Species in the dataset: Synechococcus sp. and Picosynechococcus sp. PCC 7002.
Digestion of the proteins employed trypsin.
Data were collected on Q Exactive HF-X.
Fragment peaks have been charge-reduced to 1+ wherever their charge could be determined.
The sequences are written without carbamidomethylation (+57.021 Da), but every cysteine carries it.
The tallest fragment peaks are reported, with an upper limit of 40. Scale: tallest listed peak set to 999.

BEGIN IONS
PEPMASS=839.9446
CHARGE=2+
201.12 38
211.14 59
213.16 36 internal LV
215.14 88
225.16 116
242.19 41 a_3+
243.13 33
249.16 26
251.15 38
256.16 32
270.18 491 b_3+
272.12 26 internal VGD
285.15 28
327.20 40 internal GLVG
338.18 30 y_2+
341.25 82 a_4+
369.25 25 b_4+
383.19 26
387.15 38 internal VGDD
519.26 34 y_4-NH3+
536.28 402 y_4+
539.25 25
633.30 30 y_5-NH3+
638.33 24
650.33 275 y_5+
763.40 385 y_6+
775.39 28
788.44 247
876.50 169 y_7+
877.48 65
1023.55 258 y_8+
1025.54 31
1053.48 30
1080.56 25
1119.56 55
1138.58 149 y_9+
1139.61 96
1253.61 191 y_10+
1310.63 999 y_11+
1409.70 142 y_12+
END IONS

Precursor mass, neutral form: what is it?
1677.875 Da, obtained as 2 × (m/z − 1.00728).

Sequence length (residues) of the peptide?
15 residues long.

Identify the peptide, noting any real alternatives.
VGLVGDDFILNPTYR
Certainty: confident

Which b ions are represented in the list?
b3 and b4.